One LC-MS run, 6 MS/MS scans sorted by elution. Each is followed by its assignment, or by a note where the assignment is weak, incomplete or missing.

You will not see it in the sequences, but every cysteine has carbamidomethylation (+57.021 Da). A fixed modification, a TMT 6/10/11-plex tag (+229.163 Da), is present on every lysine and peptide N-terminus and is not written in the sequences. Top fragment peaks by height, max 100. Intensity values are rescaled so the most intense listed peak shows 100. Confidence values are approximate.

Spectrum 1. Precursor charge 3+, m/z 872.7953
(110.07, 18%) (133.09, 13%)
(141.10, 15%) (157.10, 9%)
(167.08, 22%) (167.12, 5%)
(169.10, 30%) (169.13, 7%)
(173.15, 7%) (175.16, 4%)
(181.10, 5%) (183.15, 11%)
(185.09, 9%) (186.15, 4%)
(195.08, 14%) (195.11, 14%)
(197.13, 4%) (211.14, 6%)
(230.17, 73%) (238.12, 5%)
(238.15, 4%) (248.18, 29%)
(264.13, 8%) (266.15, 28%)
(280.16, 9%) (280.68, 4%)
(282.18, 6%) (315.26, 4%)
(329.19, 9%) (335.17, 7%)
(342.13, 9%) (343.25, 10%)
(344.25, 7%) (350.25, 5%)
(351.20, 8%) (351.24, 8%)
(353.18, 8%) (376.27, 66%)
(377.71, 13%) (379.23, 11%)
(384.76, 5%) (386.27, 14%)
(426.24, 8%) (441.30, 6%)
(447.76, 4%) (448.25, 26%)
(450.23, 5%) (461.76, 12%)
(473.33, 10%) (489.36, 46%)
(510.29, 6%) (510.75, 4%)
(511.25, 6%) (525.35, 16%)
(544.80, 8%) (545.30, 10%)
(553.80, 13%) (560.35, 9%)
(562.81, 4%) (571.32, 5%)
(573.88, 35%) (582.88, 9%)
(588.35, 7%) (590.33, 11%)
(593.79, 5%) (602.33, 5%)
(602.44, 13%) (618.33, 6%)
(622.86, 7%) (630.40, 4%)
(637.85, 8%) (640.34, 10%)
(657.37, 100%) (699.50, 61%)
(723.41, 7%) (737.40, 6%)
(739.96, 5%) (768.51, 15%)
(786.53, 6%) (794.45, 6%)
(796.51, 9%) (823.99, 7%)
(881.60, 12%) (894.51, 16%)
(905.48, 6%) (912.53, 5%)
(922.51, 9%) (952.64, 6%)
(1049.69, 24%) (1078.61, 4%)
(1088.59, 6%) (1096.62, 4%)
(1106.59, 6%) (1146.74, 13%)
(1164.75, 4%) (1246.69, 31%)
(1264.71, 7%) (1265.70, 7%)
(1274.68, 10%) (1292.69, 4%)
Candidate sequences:
- RMAS(ph)PPAPSPAPPAIS(ph)PIIK, confident
Chemical formula: C107[13C]8H194N26[15N]2O34P2S; Backbone bonds with an ion: 8 of 19
Assignments: 141.10 (int. PA-CO), 157.10 (int. PS-CO), 167.08 (int. PS-H2O), 167.12 (int. PP-CO), 169.10 (int. PA), 183.15 (int. PI-CO), 185.09 (int. PS), 195.11 (int. PP), 211.14 (int. PI), 230.17 (intact tag), 266.15 (int. PPA), 282.18 (int. PAI), 329.19 (b4-H3PO4 2+), 350.25 (y4 2+), 353.18 (int. PAPS), 376.27 (y1), 377.71 (b5-H3PO4 2+), 379.23 (int. PPAI), 384.76 (y5-H3PO4 2+), 386.27 (b1), 426.24 (b6-H3PO4 2+), 441.30 (y6-H3PO4 2+), 450.23 (int. PPAPS), 461.76 (b7-H3PO4 2+), 489.36 (y2), 510.29 (b8-H3PO4 2+), 510.75 (b7 2+), 511.25 (b7 2+ iso1), 525.35 (y8-H3PO4 2+), 553.80 (b9-H3PO4 2+), 560.35 (a3), 571.32 (b3-NH3), 573.88 (y9-H3PO4 2+), 588.35 (b3), 593.79 (b9-H2O 2+), 602.33 (b10-H3PO4 2+), 602.44 (y3), 622.86 (y9 2+), 637.85 (b11-H3PO4 2+), 657.37 (b4-H3PO4), 699.50 (y4), 768.51 (y5-H3PO4), 881.60 (y6-H3PO4), 922.51 (b7-H3PO4), 952.64 (y7-H3PO4), 1049.69 (y8-H3PO4), 1106.59 (b9-H3PO4), 1146.74 (y9-H3PO4), 1274.68 (b11-H3PO4)

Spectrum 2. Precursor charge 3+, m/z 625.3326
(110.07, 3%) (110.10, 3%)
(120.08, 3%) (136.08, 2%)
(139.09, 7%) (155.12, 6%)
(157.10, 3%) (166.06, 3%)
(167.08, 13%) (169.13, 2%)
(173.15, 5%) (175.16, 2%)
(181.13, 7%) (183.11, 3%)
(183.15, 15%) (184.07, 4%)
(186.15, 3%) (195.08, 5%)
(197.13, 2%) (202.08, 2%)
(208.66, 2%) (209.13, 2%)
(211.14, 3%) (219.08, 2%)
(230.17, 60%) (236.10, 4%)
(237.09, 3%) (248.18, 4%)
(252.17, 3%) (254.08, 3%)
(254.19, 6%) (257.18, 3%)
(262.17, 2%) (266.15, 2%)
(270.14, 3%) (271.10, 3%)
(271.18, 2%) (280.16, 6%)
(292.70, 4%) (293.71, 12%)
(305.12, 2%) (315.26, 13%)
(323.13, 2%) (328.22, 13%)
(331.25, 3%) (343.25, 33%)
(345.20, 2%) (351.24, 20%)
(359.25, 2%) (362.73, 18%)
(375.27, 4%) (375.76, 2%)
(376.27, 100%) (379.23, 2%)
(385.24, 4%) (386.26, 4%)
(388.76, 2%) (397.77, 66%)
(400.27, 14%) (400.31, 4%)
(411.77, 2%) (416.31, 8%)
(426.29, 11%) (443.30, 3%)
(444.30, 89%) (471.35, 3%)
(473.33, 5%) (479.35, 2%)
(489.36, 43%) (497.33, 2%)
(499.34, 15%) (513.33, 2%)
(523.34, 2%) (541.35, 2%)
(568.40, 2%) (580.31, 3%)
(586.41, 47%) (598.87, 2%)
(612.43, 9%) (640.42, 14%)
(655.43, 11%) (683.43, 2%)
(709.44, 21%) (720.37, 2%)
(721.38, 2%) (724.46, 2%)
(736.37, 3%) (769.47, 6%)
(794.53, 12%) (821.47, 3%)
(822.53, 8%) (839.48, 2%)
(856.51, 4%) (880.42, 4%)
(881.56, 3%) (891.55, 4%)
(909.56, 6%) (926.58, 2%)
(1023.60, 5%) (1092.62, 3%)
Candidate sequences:
- LTPVS(ph)LSNS(ph)PIK, confident
Chemical formula: C72[13C]8H140N16[15N]2O28P2; Backbone bonds with an ion: 7 of 11
Assignments: 169.13 (int. PV-CO), 183.15 (int. PI-CO), 184.07 (int. SN-H2O), 197.13 (int. PV), 202.08 (int. SN), 211.14 (int. PI), 230.17 (intact tag), 293.71 (y3 2+), 315.26 (a1), 328.22 (y4-H3PO4 2+), 343.25 (b1), 359.25 (y1-NH3), 376.27 (y1), 385.24 (y5-H3PO4 2+), 416.31 (a2), 426.29 (b2-H2O), 444.30 (b2), 471.35 (y2-H2O), 489.36 (y2), 523.34 (b3-H2O), 541.35 (b3), 568.40 (y3-H2O), 586.41 (y3), 612.43 (a4), 640.42 (b4), 655.43 (y4-H3PO4), 709.44 (b5-H3PO4), 769.47 (y5-H3PO4), 822.53 (b6-H3PO4), 856.51 (y6-H3PO4), 909.56 (b7-H3PO4), 1023.60 (b8-H3PO4)

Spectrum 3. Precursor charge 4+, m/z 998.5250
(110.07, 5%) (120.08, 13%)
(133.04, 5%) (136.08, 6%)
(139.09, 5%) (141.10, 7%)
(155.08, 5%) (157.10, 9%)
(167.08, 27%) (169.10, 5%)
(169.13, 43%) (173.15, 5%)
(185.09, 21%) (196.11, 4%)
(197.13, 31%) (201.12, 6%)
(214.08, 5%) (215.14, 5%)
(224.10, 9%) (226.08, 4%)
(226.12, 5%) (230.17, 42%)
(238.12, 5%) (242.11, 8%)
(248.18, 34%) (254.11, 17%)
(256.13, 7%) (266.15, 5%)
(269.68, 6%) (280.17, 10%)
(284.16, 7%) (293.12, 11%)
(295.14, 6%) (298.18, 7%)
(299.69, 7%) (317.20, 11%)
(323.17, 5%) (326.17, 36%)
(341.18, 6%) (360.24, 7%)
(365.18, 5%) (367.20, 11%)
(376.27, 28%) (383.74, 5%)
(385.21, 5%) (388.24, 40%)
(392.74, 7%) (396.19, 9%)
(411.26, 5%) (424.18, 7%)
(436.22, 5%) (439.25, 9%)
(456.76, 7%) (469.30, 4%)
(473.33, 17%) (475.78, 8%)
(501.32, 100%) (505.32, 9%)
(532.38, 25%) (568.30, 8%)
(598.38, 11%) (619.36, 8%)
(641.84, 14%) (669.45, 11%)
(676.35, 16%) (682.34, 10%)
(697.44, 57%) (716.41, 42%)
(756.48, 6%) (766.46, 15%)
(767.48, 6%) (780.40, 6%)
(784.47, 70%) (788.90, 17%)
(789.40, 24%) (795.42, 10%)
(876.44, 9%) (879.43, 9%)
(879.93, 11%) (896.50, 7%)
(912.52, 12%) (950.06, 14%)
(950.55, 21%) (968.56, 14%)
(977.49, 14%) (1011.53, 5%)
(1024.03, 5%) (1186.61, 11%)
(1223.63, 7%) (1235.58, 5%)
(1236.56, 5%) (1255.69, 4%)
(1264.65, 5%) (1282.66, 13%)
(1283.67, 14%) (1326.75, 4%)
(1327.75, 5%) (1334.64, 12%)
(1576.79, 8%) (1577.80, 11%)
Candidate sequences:
- SALPVSPSISSAPVPVEIENLPQS(ph)PGTDQHDRK, likely
- SALPVSPSISSAPVPVEIENLPQS(ph)PGTDHQDRK, unlikely
The peaks leave doubt about the order of one residue pair.
Assignments (best match): 110.07 (imm(H)), 141.10 (int. AP-CO), 155.08 (int. PG), 157.10 (int. SP-CO), 167.08 (int. SP-H2O), 169.10 (int. AP), 169.13 (int. PV-CO), 185.09 (int. SP), 197.13 (int. PV), 201.12 (int. SI), 226.12 (int. PQ), 230.17 (intact tag), 238.12 (int. SAP-H2O), 256.13 (int. SAP), 266.15 (int. PVS-H2O), 280.17 (int. PSI-H2O), 284.16 (int. PVS), 298.18 (int. PSI), 317.20 (b1), 326.17 (int. PVE), 360.24 (a2), 376.27 (y1), 385.21 (int. SPSI), 388.24 (b2), 439.25 (int. PVEI), 456.76 (y5 2+), 473.33 (a3), 501.32 (b3), 532.38 (y2), 568.30 (int. PVEIE), 598.38 (b4), 641.84 (y9 2+), 669.45 (a5), 676.35 (y10-H3PO4 2+), 682.34 (int. PVEIEN), 697.44 (b5), 756.48 (a6), 766.46 (b6-H2O), 784.47 (b6), 788.90 (y12-H3PO4 2+), 789.40 (y12-H3PO4 2+ iso1), 912.52 (y5), 950.55 (b8-H2O), 968.56 (b8), 1264.65 (y9-H2O), 1282.66 (y9), 1283.67 (y9 iso1), 1326.75 (b12), 1327.75 (b12 iso1), 1576.79 (y12-H3PO4), 1577.80 (y12-H3PO4 iso1)

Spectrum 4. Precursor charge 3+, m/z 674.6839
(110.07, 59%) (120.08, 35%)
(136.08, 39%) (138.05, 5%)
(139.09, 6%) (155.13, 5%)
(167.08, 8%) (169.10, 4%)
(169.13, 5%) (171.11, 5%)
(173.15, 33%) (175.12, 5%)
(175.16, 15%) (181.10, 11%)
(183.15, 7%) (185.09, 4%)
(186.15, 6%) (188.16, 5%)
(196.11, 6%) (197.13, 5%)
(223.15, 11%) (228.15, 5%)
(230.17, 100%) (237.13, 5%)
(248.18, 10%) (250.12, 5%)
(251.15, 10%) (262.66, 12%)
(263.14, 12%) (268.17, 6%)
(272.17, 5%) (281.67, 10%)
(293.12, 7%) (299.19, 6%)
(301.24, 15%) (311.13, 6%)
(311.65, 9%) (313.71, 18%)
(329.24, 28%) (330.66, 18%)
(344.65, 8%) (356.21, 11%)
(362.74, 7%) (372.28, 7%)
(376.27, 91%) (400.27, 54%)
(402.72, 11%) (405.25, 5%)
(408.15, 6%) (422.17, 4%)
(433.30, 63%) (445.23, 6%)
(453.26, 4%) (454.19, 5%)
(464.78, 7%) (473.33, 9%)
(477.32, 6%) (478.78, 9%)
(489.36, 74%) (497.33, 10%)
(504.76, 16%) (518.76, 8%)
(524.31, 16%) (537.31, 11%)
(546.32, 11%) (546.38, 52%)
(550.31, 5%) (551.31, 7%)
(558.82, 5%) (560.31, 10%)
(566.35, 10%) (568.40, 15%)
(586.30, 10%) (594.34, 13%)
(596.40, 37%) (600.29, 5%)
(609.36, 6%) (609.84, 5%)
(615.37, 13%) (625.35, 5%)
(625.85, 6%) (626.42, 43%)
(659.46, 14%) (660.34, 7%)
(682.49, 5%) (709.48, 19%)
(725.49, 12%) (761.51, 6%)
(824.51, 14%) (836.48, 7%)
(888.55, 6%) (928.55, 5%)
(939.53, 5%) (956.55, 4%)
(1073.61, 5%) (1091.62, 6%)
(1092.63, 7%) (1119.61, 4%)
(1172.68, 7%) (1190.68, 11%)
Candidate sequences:
- S(ph)RS(ph)PLGFYVHLK, confident
Chemical formula: C82[13C]8H144N20[15N]2O26P2; Backbone bonds with an ion: 6 of 11
Assignments: 110.07 (imm(H)), 120.08 (imm(F)), 136.08 (imm(Y)), 228.15 (b2-H3PO4 2+), 230.17 (intact tag), 268.17 (int. PLG), 311.65 (b3-H3PO4 2+), 313.71 (y3 2+), 376.27 (y1), 445.23 (b6-H3PO4 2+), 489.36 (y2), 518.76 (b7-H3PO4 2+), 600.29 (b8-H3PO4 2+), 626.42 (y3), 725.49 (y4), 888.55 (y5), 1092.63 (y7)

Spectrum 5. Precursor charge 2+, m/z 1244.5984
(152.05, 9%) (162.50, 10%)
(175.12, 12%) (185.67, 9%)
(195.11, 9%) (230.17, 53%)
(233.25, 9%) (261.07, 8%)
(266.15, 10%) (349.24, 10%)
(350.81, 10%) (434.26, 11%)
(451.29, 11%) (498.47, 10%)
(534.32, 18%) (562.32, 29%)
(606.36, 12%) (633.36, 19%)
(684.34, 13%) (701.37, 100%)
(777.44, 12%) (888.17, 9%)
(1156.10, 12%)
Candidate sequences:
- FGQAATM(ox)EGIGAIGGT(ph)PPAFNR, possible
- FGQAAT(ph)M(ox)EGIGAIGGTPPAFNR, unlikely
The doubt is over which residue is modified.
Assignments (best match): 175.12 (y1), 195.11 (int. PP), 230.17 (intact tag), 266.15 (int. PPA), 349.24 (a1), 434.26 (b2), 534.32 (a3), 562.32 (b3), 633.36 (b4), 684.34 (y6-NH3), 701.37 (y6)

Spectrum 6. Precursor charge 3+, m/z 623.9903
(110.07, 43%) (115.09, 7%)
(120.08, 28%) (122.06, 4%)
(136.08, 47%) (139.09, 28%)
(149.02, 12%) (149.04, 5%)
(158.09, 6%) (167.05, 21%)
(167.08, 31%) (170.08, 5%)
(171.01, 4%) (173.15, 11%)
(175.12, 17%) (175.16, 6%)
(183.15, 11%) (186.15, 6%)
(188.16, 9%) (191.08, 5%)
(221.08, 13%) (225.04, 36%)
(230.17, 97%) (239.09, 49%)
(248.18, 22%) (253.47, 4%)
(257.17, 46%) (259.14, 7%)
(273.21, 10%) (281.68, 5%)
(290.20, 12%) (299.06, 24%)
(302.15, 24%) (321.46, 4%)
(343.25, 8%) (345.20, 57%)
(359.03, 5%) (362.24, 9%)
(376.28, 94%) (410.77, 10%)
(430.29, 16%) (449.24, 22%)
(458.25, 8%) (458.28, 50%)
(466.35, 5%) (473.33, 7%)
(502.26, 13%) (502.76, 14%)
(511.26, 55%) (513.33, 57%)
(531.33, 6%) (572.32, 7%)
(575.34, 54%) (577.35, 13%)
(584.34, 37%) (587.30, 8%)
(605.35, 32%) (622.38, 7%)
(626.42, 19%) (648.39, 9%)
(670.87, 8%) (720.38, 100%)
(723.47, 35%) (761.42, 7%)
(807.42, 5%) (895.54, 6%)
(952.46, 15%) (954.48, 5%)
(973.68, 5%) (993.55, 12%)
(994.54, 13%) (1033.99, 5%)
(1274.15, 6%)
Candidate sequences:
- DLFDYS(ph)PPLHK, confident
Chemical formula: C79[13C]8H131N16[15N]2O25P; Backbone bonds with an ion: 9 of 10
Assignments: 110.07 (imm(H)), 120.08 (imm(F)), 136.08 (imm(Y)), 230.17 (intact tag), 257.17 (y2 2+), 345.20 (b1), 362.24 (y4 2+), 376.28 (y1), 410.77 (y5 2+), 430.29 (a2), 458.28 (b2), 513.33 (y2), 577.35 (a3), 605.35 (b3), 626.42 (y3), 720.38 (b4), 723.47 (y4), 952.46 (b6-H3PO4)

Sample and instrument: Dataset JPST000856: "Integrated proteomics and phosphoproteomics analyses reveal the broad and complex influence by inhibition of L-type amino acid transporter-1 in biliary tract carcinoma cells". organism=Homo sapiens. Experimental condition: strain: HuCCT1; material: biliary tract cancer cells; extract: IMAC phosphopeptide enrichment. The proteins were cleaved with trypsin. These spectra were measured on Q Exactive.